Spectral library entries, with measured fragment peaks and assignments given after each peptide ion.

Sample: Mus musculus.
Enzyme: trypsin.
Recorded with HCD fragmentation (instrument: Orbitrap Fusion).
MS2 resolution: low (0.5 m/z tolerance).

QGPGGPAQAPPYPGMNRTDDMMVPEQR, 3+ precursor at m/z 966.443
129.13 69
130.14 28
159.11 41
175.13 36 y1
186.13 32 b2
258.21 26
297.19 56
298.16 31
303.25 51 y2
323.15 32 b4-NH3
340.22 39 b4
369.20 32
380.16 81 b5-NH3 or y6++
387.25 39
401.24 33
450.18 26
477.34 52
500.17 31
520.25 34
528.23 31
529.27 37 y4
548.35 76
579.29 36
609.25 32
637.38 42
638.35 29
657.60 28
676.39 31 b8-NH3
678.22 29
712.17 106 y18+++
716.54 94
746.48 37
747.43 105 b9-NH3
764.38 49 b9
772.63 45
858.62 82
859.50 54
889.08 184 y15++
890.51 88 y7
893.38 66
894.45 54
904.83 310 y25+++
960.57 453 prec-H2O+++
961.21 248
1019.57 88
1027.59 59
1058.74 73
1059.67 54
1067.78 999 y18++
1068.53 191
1103.23 298 y19++
1104.09 109
1130.66 68
1131.61 58
1159.37 57
1167.08 112 y20++
1251.30 200 y22++
1252.11 66
1279.80 61 y23++
1293.80 57
1294.71 57
1295.66 46
1308.34 43 y24++
1356.80 28 y25++
Conf.: near certain, 99%

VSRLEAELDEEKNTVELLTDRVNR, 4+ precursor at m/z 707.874
129.13 240
136.03 106
157.14 51 y1-H2O
159.11 37 a2
175.18 86 y1
185.12 41
201.10 36
215.12 36
229.18 34
240.11 63
244.15 40
272.69 254 y4++
343.25 43 b3
373.15 32
388.31 32 y3
393.43 44 b7++
402.31 29
450.42 28
456.41 29 b4
471.39 31
493.96 132 y8++
494.92 35
507.41 62 b9++
520.04 137 y13+++
520.67 68
557.26 145
558.21 104
563.30 133 y14+++
600.33 288
606.13 171 y15+++
608.08 114 y10++
658.36 177 y11++
659.18 121
682.32 221 y17+++
703.88 999
715.67 722 y12++
716.58 159
779.62 310 y13++
785.50 241 b7
835.61 80
844.28 247 y14++
845.14 87
856.41 77 y7-NH3
898.53 94 b8
899.65 91
905.30 61
908.75 138 y15++
921.81 77
949.00 58
966.20 213 y16++
967.20 102
1010.62 34
1013.57 200 b9
1014.56 146 b9 isotope
1015.61 48
1022.77 49 y17++
1023.78 40
1124.24 28
1142.68 139 b10
1143.65 115 b10 isotope
1144.73 59
1271.58 126 b11
1272.61 91 b11 isotope
1273.63 36
Conf.: near certain, 99%

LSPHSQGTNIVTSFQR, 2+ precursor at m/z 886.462
129.16 490
130.11 88
147.08 87
157.15 41 y1-H2O
175.12 122 y1
207.17 39
225.16 49
235.14 200
242.21 125
243.15 61
260.08 41
303.16 46 y2
342.22 68
359.21 53
370.25 101
371.21 39
397.14 52
407.28 38 a4
435.26 68 b4
504.30 51 b5-H2O
510.32 51
522.29 45 b5
537.42 57 y4
623.58 41
638.32 90 y5
650.24 54 b6
677.08 56
688.05 38
695.28 44
737.72 194 y6 or y13++
738.43 126
777.59 202 y14-H2O++
781.29 197
786.40 629 y14++
787.01 512
841.60 249
846.16 999
853.68 240
877.77 334 prec-H2O++
917.75 96
955.14 77
960.67 194
961.59 124
992.51 81
998.26 144
1004.45 472
1035.64 182 b10
1041.33 587
1042.26 164
1047.21 456
1048.00 153
1116.62 50 b11-H2O
1122.59 167 y10
1123.61 113 y10 isotope
1132.72 75
1134.53 45 b11
1137.47 42
1214.87 41
1250.70 91 y11
1251.66 84 y11 isotope
1302.67 48
1319.70 46 y12-H2O
1337.70 295 y12
1338.75 145 y12 isotope
Conf.: near certain, 99%

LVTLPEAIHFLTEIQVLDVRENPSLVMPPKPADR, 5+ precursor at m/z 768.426
175.11 48 y1
185.14 392 a2
186.16 50
187.15 130
213.17 180 b2
215.11 41
296.22 93 b3-H2O
298.17 53
314.26 89 b3
342.33 36 y6++
376.27 77
381.40 32
390.75 267 y7++
391.40 131
409.30 32 b4-H2O
411.27 36
456.41 74 y8++
458.30 41 y4
520.00 38
602.98 92
640.58 42
683.50 139 y6
684.44 45 y6 isotope
751.85 37
758.16 45
780.46 381 y7
781.46 183 y7 isotope
782.45 50
797.70 67
849.71 33
854.28 999 y15++
869.08 52
877.58 37
882.45 116
903.66 78
907.63 341
908.40 71
911.50 81 y8
912.47 64
955.92 83 y25+++
1001.52 144 y26+++
1002.27 105
1010.60 51 y9
1017.80 42 y18++
1053.20 41
1067.21 41
1123.64 33 y10
1131.43 46
1136.44 43
1138.11 100 y30+++
1138.81 157
1145.69 33
1201.94 68
1202.62 39
1251.55 86
1252.46 118 y22++
1253.25 41
1308.97 55
1309.89 47
1317.11 56
1317.96 38
1358.56 43
1359.47 58 y24++
1424.33 33
Conf.: near certain, 99%

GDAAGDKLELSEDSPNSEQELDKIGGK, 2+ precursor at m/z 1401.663
129.14 155 y1-H2O
175.16 158
244.15 92 b3
261.05 87 y3
315.10 76 b4
374.18 145 y4
487.08 106 b6
489.27 71
502.35 287 y5
503.40 89 y5 isotope
528.62 103
537.19 74
556.24 82
615.38 106 b7
617.34 133 y6
728.40 234 b8
729.53 92 b8 isotope
730.41 146 y7
748.77 165
786.38 87
790.37 122
857.35 214 b9
858.43 188
859.47 133 y8
860.45 155
865.02 99
885.47 129
927.53 91
970.51 191 b10
971.45 289
972.51 86
987.57 157 y9
988.58 90 y9 isotope
1015.22 172
1058.43 239
1072.40 177
1082.65 891
1083.62 680
1084.51 205
1122.30 999
1123.29 335
1124.05 125
1159.30 333
1196.84 126
1198.48 122
1217.10 217
1219.59 179
1254.18 244
1259.67 288
1272.08 390 b24++
1272.92 261
1301.72 341 b13
1302.56 332 b13 isotope
1310.71 235
1316.39 727
1393.38 822
1394.22 413
1404.22 232
1414.83 98 y13
1415.60 94
1439.87 143
1501.70 94 y14
1502.84 211
1543.65 68
Conf.: near certain, 99%